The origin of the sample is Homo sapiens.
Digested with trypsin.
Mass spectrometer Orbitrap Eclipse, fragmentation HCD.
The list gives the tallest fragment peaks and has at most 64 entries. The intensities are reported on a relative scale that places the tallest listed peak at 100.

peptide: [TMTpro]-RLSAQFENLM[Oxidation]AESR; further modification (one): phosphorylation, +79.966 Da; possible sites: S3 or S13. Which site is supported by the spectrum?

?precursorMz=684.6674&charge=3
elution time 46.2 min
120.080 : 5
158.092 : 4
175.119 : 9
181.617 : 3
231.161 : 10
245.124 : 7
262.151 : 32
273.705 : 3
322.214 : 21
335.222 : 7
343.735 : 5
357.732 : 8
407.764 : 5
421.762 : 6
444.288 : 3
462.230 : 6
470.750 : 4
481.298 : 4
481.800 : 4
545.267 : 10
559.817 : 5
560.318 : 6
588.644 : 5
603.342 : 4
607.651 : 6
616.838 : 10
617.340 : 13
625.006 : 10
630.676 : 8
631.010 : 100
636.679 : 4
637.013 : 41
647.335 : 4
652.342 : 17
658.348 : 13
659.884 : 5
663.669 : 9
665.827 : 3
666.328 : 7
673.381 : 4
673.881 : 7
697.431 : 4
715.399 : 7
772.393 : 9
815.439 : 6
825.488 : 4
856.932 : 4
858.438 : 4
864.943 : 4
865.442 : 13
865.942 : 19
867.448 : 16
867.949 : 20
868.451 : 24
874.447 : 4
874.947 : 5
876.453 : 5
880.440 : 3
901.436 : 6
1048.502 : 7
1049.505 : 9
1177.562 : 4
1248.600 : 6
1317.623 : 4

There is a fit between y2 at 262.151, y4 at 462.230 and b5²⁺ at 470.750 and S3, and none between y2 at 262.151, y4 at 462.230 and b5²⁺ at 470.750 and S13. The modification is placed on S3, which gives [TMTpro]-RLS[Phospho]AQFENLM[Oxidation]AESR.

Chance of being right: 99%
Matched peaks:
175.12 y1
262.15 y2
462.23 y4
231.16 b1²⁺
470.75 b5²⁺
665.83 b8²⁺
158.09 y1-NH3
245.12 y2-NH3
545.27 y5-CH4SO
658.35 y6-CH4SO
772.39 y7-CH4SO
901.44 y8-CH4SO
1048.50 y9-CH4SO
322.21 b3-H3PO4²⁺
357.73 b4-H3PO4²⁺
421.76 b5-H3PO4²⁺
559.82 b7-H3PO4²⁺
616.84 b8-H3PO4²⁺
673.38 b9-H3PO4²⁺
120.08 immonium F
560.32 b7-H3PO4²⁺ isotope
617.34 b8-H3PO4²⁺ isotope
1049.51 y9-CH4SO isotope